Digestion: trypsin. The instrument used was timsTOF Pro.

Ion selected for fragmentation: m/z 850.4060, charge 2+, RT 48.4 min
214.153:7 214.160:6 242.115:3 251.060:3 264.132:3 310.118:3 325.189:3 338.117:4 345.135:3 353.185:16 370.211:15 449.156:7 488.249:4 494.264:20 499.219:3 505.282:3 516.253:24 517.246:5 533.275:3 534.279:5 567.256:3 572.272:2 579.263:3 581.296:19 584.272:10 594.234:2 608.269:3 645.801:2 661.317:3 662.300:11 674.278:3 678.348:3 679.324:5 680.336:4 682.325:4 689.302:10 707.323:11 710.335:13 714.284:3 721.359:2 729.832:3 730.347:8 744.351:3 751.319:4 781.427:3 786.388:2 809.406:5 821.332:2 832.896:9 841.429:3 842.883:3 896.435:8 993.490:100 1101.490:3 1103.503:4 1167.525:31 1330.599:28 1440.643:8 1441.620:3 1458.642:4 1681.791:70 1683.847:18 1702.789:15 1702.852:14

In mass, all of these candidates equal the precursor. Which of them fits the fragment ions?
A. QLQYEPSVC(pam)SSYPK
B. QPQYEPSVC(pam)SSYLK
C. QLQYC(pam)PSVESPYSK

Candidate C. For the b and y ions, the match counts are 10 for A, 3 for B and 15 for C.

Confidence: 0.99
Assigned peaks:
- 993.490: y9
- 1167.525: y10
- 1330.599: y11
- 516.253: b4-NH3
- 494.264: y4
- 581.296: y5
- 353.185: b3-NH3
- 370.211: b3
- 710.335: y6
- 707.323: b5
- 584.272: y10++
- 689.302: b5-H2O
- 1440.643: y12-H2O
- 896.435: y8
- 214.153: a2
- 809.406: y7
- 679.324: a5
- 1458.642: y12
- 488.249: y9-H2O++
- 338.117: internal-YC(pam)
- 533.275: b4
- 579.263: internal-LQYC(pam)
- 1441.620: y12-NH3
- 729.832: y12++
- 1101.490: b9-H2O
- 786.388: y13++